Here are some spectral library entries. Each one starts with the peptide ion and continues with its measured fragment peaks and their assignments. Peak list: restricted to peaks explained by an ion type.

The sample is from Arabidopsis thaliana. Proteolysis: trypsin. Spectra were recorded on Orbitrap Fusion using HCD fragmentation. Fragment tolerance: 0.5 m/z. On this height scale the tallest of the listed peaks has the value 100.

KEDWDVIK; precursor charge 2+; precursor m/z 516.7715
904.42, 100.0 <y7>
773.36, 68.7 <b6>
905.25, 61.1 <y7 13C>
775.36, 57.1 <y6>
674.27, 50.7 <b5>
660.37, 44.2 <y5>
260.26, 39.4 <y2>
359.19, 38.9 <y3>
776.34, 33.6 <y6 13C>
886.40, 32.5 <b7>
774.38, 30.2 <b6 13C>
240.05, 25.6 <b2-H2O>
758.33, 20.5 <y6-NH3>
474.31, 20.4 <y4>
373.24, 19.9 <b3>
745.33, 14.5 <a6>
Certainty: 0.99

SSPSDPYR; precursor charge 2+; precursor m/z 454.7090
637.55, 100.0 <y5>
435.23, 86.6 <y3>
367.66, 49.8 <y6++>
734.23, 42.8 <y6 or b7>
550.28, 24.4 <y4>
Certainty: 0.99

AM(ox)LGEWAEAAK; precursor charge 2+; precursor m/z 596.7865
974.50, 100.0 <y9>
219.05, 75.5 <b2>
861.38, 75.5 <y8>
975.60, 50.0 <y9 13C>
862.40, 38.6 <y8 13C>
675.35, 27.9 <y6>
489.21, 19.2 <y5>
804.46, 17.5 <y7>
289.20, 15.6 <y3>
418.32, 13.3 <y4>
218.04, 8.0 <y2>
561.34, 7.7 <y10++>
332.18, 6.6 <b3>
490.35, 6.4 <y5 13C>
587.77, 6.3 <parent-H2O++>
686.27, 6.1 <b6-H2O>
Certainty: 0.99

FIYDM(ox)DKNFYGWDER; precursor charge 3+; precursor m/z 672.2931
233.17, 100.0 <a2>
662.29, 54.9 <y5>
304.14, 54.0 <y2>
877.89, 35.8 <y13++>
825.43, 28.4 <y6>
1086.48, 25.7 <y8>
663.26, 24.4 <y5 13C>
796.33, 22.1 <y12++>
972.47, 18.1 <y7>
1087.55, 13.0 <y8 13C>
605.34, 9.8 <y4>
419.34, 9.6 <y3>
738.80, 9.1 <y11++>
787.48, 8.9 <y12-H2O++>
522.46, 8.5 <b8++>
869.00, 8.5 <y13-H2O++>
973.38, 8.2 <y7 13C>
665.45, 7.5 <y10++>
934.88, 7.3 <y14++>
783.33, 7.2 <b6-H2O>
Certainty: 0.99

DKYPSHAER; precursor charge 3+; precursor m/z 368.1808
599.16, 100.0 <y5>
348.67, 64.8 <y6++>
226.11, 46.3 <b2-H2O>
304.19, 36.7 <y2>
256.65, 33.1 <y4++>
300.29, 30.3 <y5++>
407.20, 29.0 <b3>
512.24, 27.8 <y4>
244.13, 24.3 <b2>
696.29, 24.2 <y6>
389.19, 18.4 <b3-H2O>
204.27, 11.9 <b3++>
296.18, 11.1 <b5++>
Certainty: 0.99

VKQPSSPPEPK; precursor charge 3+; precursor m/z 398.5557
244.16, 100.0 <y2>
567.31, 53.7 <y5>
470.26, 39.2 <y4>
568.37, 26.7 <y5 13C>
226.12, 22.7 <y2-H2O>
356.21, 21.0 <b3>
284.29, 20.2 <y5++>
471.36, 13.1 <y4 13C>
654.36, 12.4 <y6>
355.18, 11.5 <y3-H2O>
838.43, 10.2 <y8>
261.82, 8.7 <b5-H2O++>
655.32, 5.9 <y6 13C>
357.32, 5.4 <b3 13C>
839.40, 5.3 <y8 13C>
338.26, 4.9 <b3-H2O>
627.32, 4.6 <b6>
Certainty: 0.99